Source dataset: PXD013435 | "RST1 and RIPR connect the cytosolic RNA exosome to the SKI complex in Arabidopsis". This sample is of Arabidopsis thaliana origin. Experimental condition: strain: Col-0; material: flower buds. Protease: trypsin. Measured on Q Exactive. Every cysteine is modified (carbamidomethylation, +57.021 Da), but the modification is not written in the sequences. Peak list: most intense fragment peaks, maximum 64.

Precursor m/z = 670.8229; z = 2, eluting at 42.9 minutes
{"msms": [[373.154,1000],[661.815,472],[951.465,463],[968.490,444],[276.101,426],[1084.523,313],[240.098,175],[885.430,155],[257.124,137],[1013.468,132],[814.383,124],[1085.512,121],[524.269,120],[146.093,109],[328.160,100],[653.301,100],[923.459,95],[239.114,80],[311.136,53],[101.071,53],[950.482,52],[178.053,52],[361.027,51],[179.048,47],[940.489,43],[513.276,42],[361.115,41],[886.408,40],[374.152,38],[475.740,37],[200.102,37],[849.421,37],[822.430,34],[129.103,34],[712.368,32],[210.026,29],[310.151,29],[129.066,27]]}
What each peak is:
ion	m/z
y1 +C	179.048
y2 +P	276.101
y3 +P	373.154
y7	814.383
y8 +A	885.430
y9 +Q	1013.468
y10 +A	1084.523
b2 +QQ	257.124
b3 +A	328.160
b9	968.490
b2-H2O	239.114
b2-NH3	240.098
b3-H2O	310.151
b3-NH3	311.136
b8-NH3	822.430
b9-H2O	950.482
b9-NH3	951.465
b9-H2O 2+	475.740
b10-H2O 2+	524.269
a1	101.071
a9	940.489
precursor-H2O 2+	661.815
internal-AG	129.066
internal-QA	200.102
Suggested sequence: QQAQAGRVEPPC - near certain, 99%
Molecular formula: C54H89N19O19S | Precursor mass error: +0.7 ppm | Cleavages seen: 7 of 11 | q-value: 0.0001 | Neutral mass: 1339.631 Da | Order taken from the database: G6-E9